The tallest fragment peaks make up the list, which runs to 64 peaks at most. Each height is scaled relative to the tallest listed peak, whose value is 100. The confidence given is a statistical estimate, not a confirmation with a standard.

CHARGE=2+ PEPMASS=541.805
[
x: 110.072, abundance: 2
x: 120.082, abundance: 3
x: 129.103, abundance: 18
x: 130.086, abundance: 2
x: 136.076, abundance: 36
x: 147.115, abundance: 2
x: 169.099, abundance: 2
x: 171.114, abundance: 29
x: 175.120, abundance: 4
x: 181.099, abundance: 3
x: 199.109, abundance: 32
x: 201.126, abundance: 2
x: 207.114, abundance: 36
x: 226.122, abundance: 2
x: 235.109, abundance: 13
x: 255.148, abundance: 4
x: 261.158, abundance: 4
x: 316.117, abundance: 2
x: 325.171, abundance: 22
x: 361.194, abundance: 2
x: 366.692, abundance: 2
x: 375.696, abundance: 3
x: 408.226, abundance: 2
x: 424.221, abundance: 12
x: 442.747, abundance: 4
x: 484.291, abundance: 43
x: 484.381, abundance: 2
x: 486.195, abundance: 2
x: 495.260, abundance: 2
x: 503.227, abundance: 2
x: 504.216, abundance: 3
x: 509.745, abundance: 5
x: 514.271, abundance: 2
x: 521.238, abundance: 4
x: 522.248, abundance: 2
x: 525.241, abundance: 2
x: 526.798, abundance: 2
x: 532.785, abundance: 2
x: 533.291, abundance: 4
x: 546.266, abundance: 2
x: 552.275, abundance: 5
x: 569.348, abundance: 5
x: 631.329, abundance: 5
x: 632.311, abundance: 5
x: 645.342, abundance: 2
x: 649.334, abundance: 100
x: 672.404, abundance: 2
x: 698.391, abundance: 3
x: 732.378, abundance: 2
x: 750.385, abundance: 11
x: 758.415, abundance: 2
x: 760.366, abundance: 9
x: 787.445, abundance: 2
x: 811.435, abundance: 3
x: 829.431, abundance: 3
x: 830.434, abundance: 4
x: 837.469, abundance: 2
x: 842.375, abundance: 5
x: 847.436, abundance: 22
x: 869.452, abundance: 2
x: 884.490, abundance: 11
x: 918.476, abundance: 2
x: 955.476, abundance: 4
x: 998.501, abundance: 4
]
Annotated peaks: 175.120 y1, 569.348 y5, 698.391 y6, 484.291 y8 2+, 514.271 b4, 811.435 b7, 255.148 y2-NH3, 837.469 y7-NH3, 201.126 a2, 533.291 parent-NH3 2+
Likeliest peptide: DLREPLSPR
How sure: favoured
Also possible: -
Measured neutral mass: 1081.595 Da

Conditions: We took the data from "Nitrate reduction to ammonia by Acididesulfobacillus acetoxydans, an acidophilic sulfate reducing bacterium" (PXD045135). Material from Acididesulfobacillus acetoxydans was analysed. Conditions of this sample: strain: DSM 29876; material: cells; medium: anoxic basal medium with glycerol and yeast extract; time: mid-exponential phase; treatment: nitrate as electron acceptor (20 mM nitrate). Proteins were subjected to digestion with trypsin. Acquisition: HCD on Orbitrap Exploris 480.